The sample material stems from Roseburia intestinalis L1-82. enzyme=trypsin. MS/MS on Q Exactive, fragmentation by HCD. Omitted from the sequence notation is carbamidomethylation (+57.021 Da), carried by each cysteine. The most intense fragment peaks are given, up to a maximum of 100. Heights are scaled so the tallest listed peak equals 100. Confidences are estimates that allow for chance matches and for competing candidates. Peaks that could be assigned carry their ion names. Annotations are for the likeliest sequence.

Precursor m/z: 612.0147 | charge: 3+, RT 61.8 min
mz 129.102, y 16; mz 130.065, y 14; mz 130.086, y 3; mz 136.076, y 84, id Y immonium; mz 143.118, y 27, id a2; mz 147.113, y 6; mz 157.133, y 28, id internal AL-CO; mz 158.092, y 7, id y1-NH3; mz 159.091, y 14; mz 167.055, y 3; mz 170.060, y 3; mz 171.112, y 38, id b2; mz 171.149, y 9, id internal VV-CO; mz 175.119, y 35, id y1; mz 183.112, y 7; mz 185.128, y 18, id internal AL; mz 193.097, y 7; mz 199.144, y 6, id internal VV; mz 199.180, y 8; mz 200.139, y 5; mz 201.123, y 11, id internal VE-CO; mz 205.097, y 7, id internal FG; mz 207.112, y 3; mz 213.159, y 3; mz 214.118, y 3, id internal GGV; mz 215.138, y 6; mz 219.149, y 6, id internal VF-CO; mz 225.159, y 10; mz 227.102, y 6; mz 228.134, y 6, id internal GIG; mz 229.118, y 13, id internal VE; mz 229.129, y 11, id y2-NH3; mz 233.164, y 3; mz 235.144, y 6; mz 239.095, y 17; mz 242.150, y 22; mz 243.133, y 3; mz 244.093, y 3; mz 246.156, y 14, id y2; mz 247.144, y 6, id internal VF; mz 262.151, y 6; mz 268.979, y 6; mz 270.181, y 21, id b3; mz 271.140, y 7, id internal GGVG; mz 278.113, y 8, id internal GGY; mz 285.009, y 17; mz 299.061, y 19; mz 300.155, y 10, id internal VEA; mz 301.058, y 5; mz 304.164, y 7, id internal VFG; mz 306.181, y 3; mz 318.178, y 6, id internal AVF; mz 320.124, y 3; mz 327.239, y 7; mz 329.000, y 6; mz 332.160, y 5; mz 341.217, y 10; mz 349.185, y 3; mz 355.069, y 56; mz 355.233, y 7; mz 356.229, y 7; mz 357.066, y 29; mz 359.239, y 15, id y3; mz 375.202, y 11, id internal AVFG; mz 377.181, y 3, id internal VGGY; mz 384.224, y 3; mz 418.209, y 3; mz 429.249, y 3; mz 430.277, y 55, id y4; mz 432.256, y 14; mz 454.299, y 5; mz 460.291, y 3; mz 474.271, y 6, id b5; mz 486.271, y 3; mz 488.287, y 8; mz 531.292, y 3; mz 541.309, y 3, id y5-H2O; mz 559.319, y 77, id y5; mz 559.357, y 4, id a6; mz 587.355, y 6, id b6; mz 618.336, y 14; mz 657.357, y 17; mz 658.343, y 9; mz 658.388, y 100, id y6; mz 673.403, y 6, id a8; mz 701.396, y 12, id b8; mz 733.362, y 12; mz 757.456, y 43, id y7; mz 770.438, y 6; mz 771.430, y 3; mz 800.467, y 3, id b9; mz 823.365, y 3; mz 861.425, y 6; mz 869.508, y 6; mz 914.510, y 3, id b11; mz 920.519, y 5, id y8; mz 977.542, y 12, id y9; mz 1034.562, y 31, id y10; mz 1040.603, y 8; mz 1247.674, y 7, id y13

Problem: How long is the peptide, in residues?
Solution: Residues: 19.

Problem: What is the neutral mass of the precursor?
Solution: The calculation (m/z − 1.00728) × 3 returns 1833.022 Da.

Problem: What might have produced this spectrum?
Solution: VAVFGIGGVGGYVVEALAR
Confidence: 0.99

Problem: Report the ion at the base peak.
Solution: m/z 658.388 is assigned as y6, that is, the last 6 residues (VEALAR), charge 1+.

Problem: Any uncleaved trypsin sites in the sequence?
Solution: None were missed.

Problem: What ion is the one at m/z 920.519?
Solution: The ion y8 gives the peak at m/z 920.519; it corresponds to the last 8 residues (YVVEALAR), charge 1+.